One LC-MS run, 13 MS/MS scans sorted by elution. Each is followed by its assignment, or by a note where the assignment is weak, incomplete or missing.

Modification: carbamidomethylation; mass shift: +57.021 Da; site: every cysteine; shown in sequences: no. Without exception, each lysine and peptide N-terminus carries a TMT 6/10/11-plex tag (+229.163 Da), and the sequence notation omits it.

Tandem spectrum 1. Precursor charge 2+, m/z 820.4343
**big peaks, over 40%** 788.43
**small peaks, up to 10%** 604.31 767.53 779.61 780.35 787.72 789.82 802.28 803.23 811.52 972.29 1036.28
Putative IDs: {"M(ox)REVCDEVK": "60%"}
Fragment assignments: 604.31 [y3], 811.52 [prec-H2O++], 1036.28 [b6]

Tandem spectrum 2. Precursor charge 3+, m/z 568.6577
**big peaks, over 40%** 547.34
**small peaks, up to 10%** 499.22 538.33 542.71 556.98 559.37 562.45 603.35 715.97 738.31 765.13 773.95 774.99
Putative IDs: {"GGM(ox)EVKEPQVR": "90%"}
Monoisotopic mass: 1702.9442 Da
Precursor error: +4.2 ppm
Source protein: Diphthine methyltransferase (DPH7, Q9BTV6)
Fragment assignments: 499.22 [y4], 603.35 [b7++]

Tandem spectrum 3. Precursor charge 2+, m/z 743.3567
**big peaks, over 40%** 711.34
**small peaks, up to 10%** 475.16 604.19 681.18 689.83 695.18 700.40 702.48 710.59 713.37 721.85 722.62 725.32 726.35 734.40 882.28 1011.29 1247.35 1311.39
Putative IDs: {"TFGM(ox)AEEYHR": "90%"}
Monoisotopic mass: 1484.6921 Da
Precursor error: +4.5 ppm
Source protein: Nuclear pore complex protein Nup93 (NUP93, Q8N1F7)
Fragment assignments: 475.16 [y3], 604.19 [y4], 725.32 [a5], 734.40 [prec-H2O++], 882.28 [b6]

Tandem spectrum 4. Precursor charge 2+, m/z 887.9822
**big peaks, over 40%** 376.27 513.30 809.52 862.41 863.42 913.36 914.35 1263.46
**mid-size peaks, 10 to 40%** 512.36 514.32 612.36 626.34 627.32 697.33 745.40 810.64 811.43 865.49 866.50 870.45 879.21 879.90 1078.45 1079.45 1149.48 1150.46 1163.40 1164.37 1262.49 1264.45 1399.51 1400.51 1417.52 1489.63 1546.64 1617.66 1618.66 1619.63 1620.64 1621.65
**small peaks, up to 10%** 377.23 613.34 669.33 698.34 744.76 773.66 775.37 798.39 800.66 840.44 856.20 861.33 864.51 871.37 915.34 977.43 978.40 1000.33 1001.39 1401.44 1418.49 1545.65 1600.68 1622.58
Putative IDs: {"GPQNATDSYVHK": "99%"}
Monoisotopic mass: 1773.9415 Da
Precursor error: +4.7 ppm
Source protein: Pleiotropic regulator 1 (PLRG1, O43660)
Fragment assignments: 376.27 [y1], 377.23 [y1 M+1], 512.36 [b3], 513.30 [y2], 514.32 [y2 M+1], 612.36 [y3], 613.34 [y3 M+1], 626.34 [b4], 627.32 [b4 M+1], 669.33 [a5], 697.33 [b5], 698.34 [b5 M+1], 744.76 [y11++], 775.37 [y4], 798.39 [b6], 862.41 [y5], 879.21 [prec-H2O++], 879.90 [prec-NH3++], 913.36 [b7], 914.35 [b7 M+1], 977.43 [y6], 1000.33 [b8], 1001.39 [b8 M+1], 1078.45 [y7], 1149.48 [y8], 1150.46 [y8 M+1], 1163.40 [b9], 1262.49 [b10], 1263.46 [y9], 1264.45 [y9 M+1], 1399.51 [b11]

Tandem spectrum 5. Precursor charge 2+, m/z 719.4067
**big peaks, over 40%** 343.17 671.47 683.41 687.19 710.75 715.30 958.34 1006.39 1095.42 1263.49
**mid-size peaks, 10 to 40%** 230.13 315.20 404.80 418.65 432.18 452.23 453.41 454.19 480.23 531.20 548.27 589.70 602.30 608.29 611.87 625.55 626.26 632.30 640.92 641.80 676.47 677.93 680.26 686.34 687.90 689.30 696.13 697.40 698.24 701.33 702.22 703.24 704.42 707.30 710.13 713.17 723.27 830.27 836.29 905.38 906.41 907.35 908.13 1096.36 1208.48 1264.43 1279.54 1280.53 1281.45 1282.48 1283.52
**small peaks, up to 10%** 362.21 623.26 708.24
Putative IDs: {"LHQDLAVQER": "99%"}
Monoisotopic mass: 1436.7939 Da
Precursor error: +3.5 ppm
Source protein: Ras association domain-containing protein 7 (RASSF7, Q02833)
Fragment assignments: 315.20 [a1], 343.17 [b1], 418.65 [b5++], 432.18 [y3], 452.23 [a2], 480.23 [b2], 531.20 [y4], 548.27 [y9++], 602.30 [y5], 608.29 [b3], 710.75 [prec-H2O++], 715.30 [y6], 723.27 [b4], 830.27 [y7], 836.29 [b5], 907.35 [b6], 958.34 [y8], 1006.39 [b7], 1095.42 [y9], 1096.36 [y9 M+1], 1263.49 [b9], 1264.43 [b9 M+1]

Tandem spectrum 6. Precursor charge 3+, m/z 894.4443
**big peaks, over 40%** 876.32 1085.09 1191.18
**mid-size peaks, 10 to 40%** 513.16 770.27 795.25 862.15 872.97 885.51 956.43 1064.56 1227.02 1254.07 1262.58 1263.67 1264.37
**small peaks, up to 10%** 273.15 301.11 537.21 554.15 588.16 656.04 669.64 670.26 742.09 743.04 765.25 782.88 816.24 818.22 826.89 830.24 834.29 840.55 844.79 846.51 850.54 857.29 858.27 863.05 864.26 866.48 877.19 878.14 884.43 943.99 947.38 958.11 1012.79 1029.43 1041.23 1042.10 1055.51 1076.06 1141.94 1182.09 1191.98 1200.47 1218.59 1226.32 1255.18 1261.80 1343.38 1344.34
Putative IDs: {"APDSGLPSGGGGRPGCAYPGSPGPGAR": "99%"}
Monoisotopic mass: 2680.2979 Da
Precursor error: +4.9 ppm
Source protein: F-box only protein 46 (FBXO46, Q6PJ61)
Fragment assignments: 273.15 [a1], 301.11 [b1], 513.16 [b3], 537.21 [y6-NH3], 554.15 [y6], 770.27 [b6], 795.25 [y9], 862.15 [b17++], 943.99 [b18++], 956.43 [y21++], 1029.43 [y11], 1064.56 [b21++], 1076.06 [y24-H2O++], 1085.09 [y24++], 1191.18 [y26++], 1218.59 [b25++], 1254.07 [b26++], 1343.38 [y14], 1344.34 [y14 M+1]

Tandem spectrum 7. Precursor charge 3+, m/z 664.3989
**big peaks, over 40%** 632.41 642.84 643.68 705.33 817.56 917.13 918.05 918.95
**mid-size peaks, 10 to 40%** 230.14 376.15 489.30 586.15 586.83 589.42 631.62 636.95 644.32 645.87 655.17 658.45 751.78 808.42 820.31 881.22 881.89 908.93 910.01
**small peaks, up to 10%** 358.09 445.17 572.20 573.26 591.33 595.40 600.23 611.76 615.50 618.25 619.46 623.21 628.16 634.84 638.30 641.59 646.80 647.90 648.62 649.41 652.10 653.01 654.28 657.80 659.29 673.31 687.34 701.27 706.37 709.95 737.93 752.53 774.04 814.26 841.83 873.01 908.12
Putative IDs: {"QSQQLKDSELK": "99%"}
Monoisotopic mass: 1990.1667 Da
Precursor error: +4.1 ppm
Source protein: Centrosomal protein of 85 kDa (CEP85, Q6P2H3)
Fragment assignments: 376.15 [y1], 445.17 [b2], 489.30 [y2], 586.15 [b6++], 589.42 [y6++], 600.23 [y3-H2O], 618.25 [y3], 636.95 [y7-H2O++], 643.68 [b7++], 645.87 [y7++], 658.45 [prec-H2O+++], 701.27 [b4], 705.33 [y4], 706.37 [y4 M+1], 709.95 [y8++], 751.78 [b9++], 774.04 [y9++], 808.42 [b10++ or y10-H2O++], 814.26 [b5], 817.56 [y10++], 820.31 [y5]

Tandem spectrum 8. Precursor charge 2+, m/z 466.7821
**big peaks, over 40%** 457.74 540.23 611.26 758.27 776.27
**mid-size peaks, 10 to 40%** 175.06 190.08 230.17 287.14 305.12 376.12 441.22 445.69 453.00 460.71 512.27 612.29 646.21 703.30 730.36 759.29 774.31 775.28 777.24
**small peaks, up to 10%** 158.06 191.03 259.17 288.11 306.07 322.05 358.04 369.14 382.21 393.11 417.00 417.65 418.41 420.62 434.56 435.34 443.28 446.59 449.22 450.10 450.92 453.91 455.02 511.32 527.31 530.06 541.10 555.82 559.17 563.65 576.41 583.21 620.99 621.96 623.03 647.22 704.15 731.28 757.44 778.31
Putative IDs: {"GVGPAFR": "90%"}
Monoisotopic mass: 931.5442 Da
Precursor error: +5.8 ppm
Source protein: Putative peptidyl-tRNA hydrolase PTRHD1 (PTRHD1, Q6GMV3)
Fragment assignments: 158.06 [y1-NH3], 175.06 [y1], 259.17 [a1], 287.14 [b1], 305.12 [y2-NH3], 322.05 [y2], 376.12 [y3-NH3], 393.11 [y3], 443.28 [b3], 457.74 [prec-H2O++], 512.27 [a4], 540.23 [b4], 541.10 [b4 M+1], 611.26 [b5], 612.29 [b5 M+1], 646.21 [y6], 647.22 [y6 M+1], 730.36 [a6], 758.27 [b6], 759.29 [b6 M+1]

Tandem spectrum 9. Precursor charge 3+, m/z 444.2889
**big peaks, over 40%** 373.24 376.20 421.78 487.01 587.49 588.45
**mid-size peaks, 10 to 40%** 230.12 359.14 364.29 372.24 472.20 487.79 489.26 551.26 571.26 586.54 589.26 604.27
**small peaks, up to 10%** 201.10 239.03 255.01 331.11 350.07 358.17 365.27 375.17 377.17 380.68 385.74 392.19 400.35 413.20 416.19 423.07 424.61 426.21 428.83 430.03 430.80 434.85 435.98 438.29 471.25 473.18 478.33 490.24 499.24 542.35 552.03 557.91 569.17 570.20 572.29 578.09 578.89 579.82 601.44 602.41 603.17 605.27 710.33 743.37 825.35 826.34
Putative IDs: {"EIVRDIK": "90%"}
Monoisotopic mass: 1329.8386 Da
Precursor error: +4.7 ppm
Fragment assignments: 331.11 [a1], 359.14 [b1], 364.29 [b4++], 372.24 [y4-NH3++ or y4-H2O++], 376.20 [y1], 377.17 [y1 M+1], 380.68 [y4++], 421.78 [b5++], 471.25 [y2-H2O], 472.20 [b2], 473.18 [b2 M+1], 487.01 [y6++], 489.26 [y2], 490.24 [y2 M+1], 571.26 [b3], 572.29 [b3 M+1], 604.27 [y3], 605.27 [y3 M+1]

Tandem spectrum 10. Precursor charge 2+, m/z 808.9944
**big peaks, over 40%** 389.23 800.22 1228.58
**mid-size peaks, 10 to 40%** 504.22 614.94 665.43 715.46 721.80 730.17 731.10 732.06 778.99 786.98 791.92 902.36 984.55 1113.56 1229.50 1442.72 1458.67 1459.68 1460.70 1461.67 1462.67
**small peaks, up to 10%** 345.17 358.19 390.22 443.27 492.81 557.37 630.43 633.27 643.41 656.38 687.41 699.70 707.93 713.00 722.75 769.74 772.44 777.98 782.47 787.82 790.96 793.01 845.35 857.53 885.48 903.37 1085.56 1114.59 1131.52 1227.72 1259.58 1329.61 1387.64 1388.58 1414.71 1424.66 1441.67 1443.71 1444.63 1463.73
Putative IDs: {"QKGLVEDTLR": "99%"}
Monoisotopic mass: 1615.9663 Da
Precursor error: +4.9 ppm
Source protein: Plectin (PLEC, Q15149)
Fragment assignments: 358.19 [b1], 389.23 [y3], 390.22 [y3 M+1], 504.22 [y4], 614.94 [b7++], 630.43 [y9++], 633.27 [y5], 665.43 [b8++], 687.41 [a2], 713.00 [b9-H2O++], 715.46 [b2], 721.80 [b9++], 772.44 [b3], 800.22 [prec-H2O++], 845.35 [y7], 857.53 [a4], 885.48 [b4], 902.36 [y8], 903.37 [y8 M+1], 984.55 [b5], 1085.56 [a6], 1113.56 [b6], 1114.59 [b6 M+1], 1228.58 [b7], 1229.50 [b7 M+1], 1259.58 [y9], 1329.61 [b8], 1424.66 [b9-H2O], 1442.72 [b9], 1443.71 [b9 M+1]

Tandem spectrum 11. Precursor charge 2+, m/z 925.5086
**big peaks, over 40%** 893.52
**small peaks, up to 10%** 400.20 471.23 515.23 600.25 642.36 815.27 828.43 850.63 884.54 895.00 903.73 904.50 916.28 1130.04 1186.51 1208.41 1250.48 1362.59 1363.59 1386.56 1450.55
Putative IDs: {"AVAEM(ox)QFGELLAAVR": "90%"}
Monoisotopic mass: 1848.9971 Da
Precursor error: +3.0 ppm
Source protein: Tripartite motif-containing protein 16 (TRIM16, O95361)
Fragment assignments: 400.20 [b2], 471.23 [b3], 600.25 [b4], 642.36 [y6]

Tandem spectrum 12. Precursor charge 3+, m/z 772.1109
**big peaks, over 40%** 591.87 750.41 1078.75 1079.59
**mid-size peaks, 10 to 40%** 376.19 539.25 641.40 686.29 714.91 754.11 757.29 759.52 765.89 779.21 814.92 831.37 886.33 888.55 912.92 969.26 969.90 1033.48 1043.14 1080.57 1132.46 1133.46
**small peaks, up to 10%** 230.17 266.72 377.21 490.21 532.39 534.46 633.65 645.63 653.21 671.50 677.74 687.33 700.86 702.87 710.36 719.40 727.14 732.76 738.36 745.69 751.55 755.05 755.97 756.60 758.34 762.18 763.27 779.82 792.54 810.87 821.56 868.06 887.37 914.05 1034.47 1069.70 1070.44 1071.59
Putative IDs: {"FIYGKDVFEAFYK": "99%"}
Monoisotopic mass: 2313.3018 Da
Precursor error: +3.9 ppm
Source protein: Cullin-4B (CUL4B, Q13620)
Fragment assignments: 376.19 [y1], 490.21 [b2], 539.25 [y2], 591.87 [b6++], 641.40 [b7++], 653.21 [b3], 686.29 [y3], 687.33 [y3 M+1], 710.36 [b4], 714.91 [b8++], 757.29 [y4], 758.34 [y4 M+1], 779.21 [b9++], 814.92 [b10++], 831.37 [y10++], 886.33 [y5], 887.37 [y5 M+1], 888.55 [b11++], 912.92 [y11++], 969.90 [b12++ or y12++], 1033.48 [y6], 1034.47 [y6 M+1], 1132.46 [y7], 1133.46 [y7 M+1]

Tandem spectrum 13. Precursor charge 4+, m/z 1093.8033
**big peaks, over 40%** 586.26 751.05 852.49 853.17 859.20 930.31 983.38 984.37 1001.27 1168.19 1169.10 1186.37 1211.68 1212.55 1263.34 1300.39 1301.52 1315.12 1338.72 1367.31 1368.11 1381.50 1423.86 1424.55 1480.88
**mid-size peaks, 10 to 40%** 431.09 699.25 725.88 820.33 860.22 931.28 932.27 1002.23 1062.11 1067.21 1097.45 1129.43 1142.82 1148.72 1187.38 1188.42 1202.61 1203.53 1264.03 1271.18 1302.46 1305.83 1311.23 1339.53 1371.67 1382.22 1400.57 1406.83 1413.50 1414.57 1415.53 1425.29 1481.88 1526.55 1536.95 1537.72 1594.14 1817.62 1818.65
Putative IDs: {"LQDAYYIFQEMADKCSPTLLLLNGQAACHMAQGR": "99%"}
Monoisotopic mass: 4371.1678 Da
Precursor error: +3.7 ppm
Source protein: Coatomer subunit epsilon (COPE, O14579)
Fragment assignments: 431.09 [y4], 586.26 [b3], 699.25 [y6], 820.33 [b5], 852.49 [y21+++], 859.20 [y7], 860.22 [y7 M+1], 930.31 [y8], 931.28 [y8 M+1], 983.38 [b6], 984.37 [b6 M+1], 1001.27 [y9], 1002.23 [y9 M+1], 1129.43 [y10], 1168.19 [b15++], 1186.37 [y11], 1187.38 [y11 M+1], 1211.68 [b16++], 1271.18 [b29+++], 1300.39 [y12], 1301.52 [y32+++ or b18-H2O++], 1367.31 [b19++], 1371.67 [b9 or y23++], 1413.50 [y13], 1423.86 [b20++], 1526.55 [y14], 1536.95 [b22++], 1594.14 [b23++], 1817.62 [b13], 1818.65 [b13 M+1]

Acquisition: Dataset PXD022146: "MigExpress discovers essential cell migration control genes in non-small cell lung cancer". This sample is of Homo sapiens origin. Urea lysis, in-solution tryptic digestion, SepPAK cleanup, TMT10plex labelling, trimodal mixed-mode fractionation into 32 fractions; DDA multi-notch MS3 on Orbitrap Fusion Lumos, 1 h gradient per fraction. Experimental condition: material: cultured cells (cell lysate); medium: RPMI with 10% FBS. The sample was digested using trypsin. Run on Orbitrap Fusion Lumos, fragmented with CID. Low-resolution MS/MS; allow 0.5 m/z on fragment masses.